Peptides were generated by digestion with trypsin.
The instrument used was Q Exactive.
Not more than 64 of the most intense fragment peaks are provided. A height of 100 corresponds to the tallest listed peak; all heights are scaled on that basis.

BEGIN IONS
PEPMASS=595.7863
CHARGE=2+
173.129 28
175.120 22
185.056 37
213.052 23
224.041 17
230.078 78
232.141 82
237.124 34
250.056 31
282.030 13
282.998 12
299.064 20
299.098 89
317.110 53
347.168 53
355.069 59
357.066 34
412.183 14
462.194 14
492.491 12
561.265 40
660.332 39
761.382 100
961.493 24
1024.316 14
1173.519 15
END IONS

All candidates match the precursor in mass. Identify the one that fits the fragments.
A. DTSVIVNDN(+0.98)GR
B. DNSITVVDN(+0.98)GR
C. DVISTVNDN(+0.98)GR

B

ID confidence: 0.99
Fragment assignments: 175.120 (y1), 213.052 (b2-NH3), 230.078 (b2), 232.141 (y2), 299.098 (b3-H2O), 317.110 (b3), 347.168 (y3), 412.183 (b4-H2O), 462.194 (y4), 561.265 (y5), 660.332 (y6), 761.382 (y7), 961.493 (y9)